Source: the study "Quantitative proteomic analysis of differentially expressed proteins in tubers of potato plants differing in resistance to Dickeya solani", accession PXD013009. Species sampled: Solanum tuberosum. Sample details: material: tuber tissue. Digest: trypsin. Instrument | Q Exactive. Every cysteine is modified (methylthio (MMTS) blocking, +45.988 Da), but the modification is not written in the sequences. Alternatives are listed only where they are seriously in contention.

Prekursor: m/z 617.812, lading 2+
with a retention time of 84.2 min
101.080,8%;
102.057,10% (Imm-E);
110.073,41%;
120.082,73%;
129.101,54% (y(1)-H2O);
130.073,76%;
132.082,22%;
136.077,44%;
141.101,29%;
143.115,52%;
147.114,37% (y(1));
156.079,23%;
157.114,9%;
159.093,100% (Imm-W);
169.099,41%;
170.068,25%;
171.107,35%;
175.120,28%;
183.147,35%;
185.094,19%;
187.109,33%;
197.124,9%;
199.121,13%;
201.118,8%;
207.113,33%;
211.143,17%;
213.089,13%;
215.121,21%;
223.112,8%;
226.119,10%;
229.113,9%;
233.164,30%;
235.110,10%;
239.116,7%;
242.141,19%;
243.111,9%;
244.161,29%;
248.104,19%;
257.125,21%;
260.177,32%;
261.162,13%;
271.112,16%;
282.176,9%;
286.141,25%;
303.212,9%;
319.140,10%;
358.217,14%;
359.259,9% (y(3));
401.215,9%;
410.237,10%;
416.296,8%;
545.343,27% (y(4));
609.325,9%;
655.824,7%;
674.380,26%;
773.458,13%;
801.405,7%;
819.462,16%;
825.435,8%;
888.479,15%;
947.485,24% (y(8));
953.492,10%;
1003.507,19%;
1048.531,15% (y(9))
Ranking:
  WTGTEDWVLK [highly likely]
PTMs: none | Chemical formula: C58H83N13O17 | Calculated mass: 1233.6030 Da | Share of listed intensity explained: 19% | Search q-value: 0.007 | Precursor neutral mass: 1233.609 Da | Residues the ladder does not order: G3-D6, V8-L9